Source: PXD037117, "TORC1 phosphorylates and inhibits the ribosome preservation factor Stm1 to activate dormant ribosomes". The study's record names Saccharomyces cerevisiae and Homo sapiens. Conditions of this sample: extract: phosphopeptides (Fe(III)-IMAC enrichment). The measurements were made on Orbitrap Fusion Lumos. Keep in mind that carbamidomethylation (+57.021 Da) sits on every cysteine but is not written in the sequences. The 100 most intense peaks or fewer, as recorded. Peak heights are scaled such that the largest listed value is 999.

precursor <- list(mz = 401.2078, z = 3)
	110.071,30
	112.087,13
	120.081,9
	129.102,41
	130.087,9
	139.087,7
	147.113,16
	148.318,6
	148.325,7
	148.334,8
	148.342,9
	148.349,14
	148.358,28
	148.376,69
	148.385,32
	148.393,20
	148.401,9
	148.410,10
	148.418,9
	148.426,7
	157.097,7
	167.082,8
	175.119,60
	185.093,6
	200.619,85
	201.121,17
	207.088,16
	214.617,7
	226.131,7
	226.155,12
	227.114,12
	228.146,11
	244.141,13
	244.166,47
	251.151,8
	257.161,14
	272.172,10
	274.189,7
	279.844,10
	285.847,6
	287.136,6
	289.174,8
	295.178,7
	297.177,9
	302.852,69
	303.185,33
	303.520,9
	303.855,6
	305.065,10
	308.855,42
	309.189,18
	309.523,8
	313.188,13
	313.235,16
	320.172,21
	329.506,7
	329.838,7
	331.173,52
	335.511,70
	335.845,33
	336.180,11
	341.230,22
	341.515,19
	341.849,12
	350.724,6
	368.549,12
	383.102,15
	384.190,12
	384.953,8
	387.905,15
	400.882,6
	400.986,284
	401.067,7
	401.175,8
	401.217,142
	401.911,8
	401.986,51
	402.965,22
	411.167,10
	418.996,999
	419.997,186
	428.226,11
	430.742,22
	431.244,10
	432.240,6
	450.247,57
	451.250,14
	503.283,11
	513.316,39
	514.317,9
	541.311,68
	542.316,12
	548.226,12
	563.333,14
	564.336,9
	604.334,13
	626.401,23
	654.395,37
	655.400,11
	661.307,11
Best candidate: SRSPIIHS[+79.9663]PK
ID confidence: very strong, 99%
Modifications: phosphorylation on S8 | Molecular formula: C49H85N16O17P | Precursor error: -0.0 ppm | Intensity explained: 19% | Neutral mass: 1200.602 Da | Order not fixed by the main ion series: S1-R2
Interpreted peaks: 147.113 y1, 244.166 y2, 411.167 y3, 548.226 y4, 661.307 y5, 244.141 b2, 331.173 b3, 428.226 b4, 214.617 b4^2, 541.311 b5, 654.395 b6, 129.102 y1-18, 130.087 y1-17, 226.155 y2-18, 313.188 y3-98, 157.097 y3-98^2, 450.247 y4-98, 563.333 y5-98, 226.131 b2-18, 227.114 b2-17, 430.742 b8-98^2, 513.316 a5, 626.401 a6, 368.549 precursor-98^3, 110.071 immonium H, 112.087 immonium R-17, 431.244 b8-98^2 13C, 451.250 y4-98 13C, 514.317 a5 13C, 542.316 b5 13C, 564.336 y5-98 13C, 655.400 b6 13C